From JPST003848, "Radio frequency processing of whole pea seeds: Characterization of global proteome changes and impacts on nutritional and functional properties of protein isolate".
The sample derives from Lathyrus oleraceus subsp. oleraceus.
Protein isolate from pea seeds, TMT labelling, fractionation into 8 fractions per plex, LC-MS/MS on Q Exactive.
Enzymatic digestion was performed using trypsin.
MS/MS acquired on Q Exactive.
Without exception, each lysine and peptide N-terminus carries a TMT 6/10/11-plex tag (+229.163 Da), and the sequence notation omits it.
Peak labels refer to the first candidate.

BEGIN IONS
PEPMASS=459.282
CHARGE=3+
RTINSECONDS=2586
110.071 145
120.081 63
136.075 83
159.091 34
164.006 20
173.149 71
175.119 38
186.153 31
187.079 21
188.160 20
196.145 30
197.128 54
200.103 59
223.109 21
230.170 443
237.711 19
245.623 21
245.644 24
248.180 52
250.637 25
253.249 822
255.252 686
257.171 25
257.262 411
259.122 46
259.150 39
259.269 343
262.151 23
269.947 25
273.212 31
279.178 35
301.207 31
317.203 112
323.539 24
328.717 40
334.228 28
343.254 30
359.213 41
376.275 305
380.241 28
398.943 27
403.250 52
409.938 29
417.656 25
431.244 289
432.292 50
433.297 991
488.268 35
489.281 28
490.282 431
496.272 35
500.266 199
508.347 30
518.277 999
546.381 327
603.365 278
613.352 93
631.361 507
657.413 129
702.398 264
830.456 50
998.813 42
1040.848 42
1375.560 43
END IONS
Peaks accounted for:
376.28 → y1 +K
433.30 → y2 +G
546.38 → y3 +L
317.20 → b1 +S
431.24 → b2 +N
518.28 → b3 +S
631.36 → b4 +L
702.40 → b5 +A
830.46 → b6 +Q
657.41 → y4-NH3
500.27 → b3-H2O
613.35 → b4-H2O
403.25 → a2
490.28 → a3
603.37 → a4
200.10 → int AQ
230.17 → intact tag
Best candidate: SNSLAQLGK, probability 0.99
Mods: only the fixed ones
Molecular formula: C54[13C]8H108N14[15N]2O18
Explained intensity: 59%
Bonds covered: 8 of 8
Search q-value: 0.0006
Measured neutral mass: 1374.824 Da
Residues the ladder does not order: none